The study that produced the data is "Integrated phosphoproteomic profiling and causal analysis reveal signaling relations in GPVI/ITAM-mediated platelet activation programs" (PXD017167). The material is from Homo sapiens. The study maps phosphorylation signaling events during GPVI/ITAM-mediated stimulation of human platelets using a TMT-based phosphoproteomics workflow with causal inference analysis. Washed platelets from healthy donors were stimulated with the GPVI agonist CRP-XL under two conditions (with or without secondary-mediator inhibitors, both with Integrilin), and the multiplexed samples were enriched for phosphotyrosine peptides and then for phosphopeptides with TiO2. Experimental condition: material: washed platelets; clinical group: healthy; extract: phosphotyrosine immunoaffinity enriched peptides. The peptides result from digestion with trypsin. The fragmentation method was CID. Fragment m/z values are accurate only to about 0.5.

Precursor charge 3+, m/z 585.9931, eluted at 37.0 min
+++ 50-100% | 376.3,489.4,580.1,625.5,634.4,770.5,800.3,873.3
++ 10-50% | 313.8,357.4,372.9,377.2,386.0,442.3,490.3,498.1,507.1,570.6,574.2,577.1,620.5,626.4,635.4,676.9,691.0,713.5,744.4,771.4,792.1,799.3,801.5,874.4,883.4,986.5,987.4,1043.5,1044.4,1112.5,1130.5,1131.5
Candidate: [TMT6plex]-AAENEEIGSHIK[TMT6plex], 0.99
Chemical formula: C70[13C]8H128N18[15N]2O25 | Monoisotopic mass: 1754.9569 Da | Explained intensity: 81% | Backbone bonds with an ion: 7 of 11 | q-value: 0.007 | Protein match: Talin-1 (TLN1, Q9Y490) | Position in protein: 1906-1917 | Taxon: Homo sapiens | Measured neutral mass: 1754.957 Da | Cleavage: one end was not made by the enzyme
Ion assignments:
313.8  y3^2+
357.4  y4^2+
372.9  b5^2+
376.3  y1
377.2  y1 13C
386.0  y5^2+
442.3  y6^2+
489.4  y2
490.3  y2 13C
507.1  y7^2+
580.1  precursor-H2O^3+
625.5  b10-H2O^2+
626.4  y3
634.4  b10^2+
691.0  b11^2+
713.5  y4
744.4  b5
770.5  y5
771.4  y5 13C
873.3  b6
874.4  b6 13C
883.4  y6
986.5  b7
987.4  b7 13C
1043.5  b8
1044.4  b8 13C
1112.5  b9-H2O
1130.5  b9
1131.5  b9 13C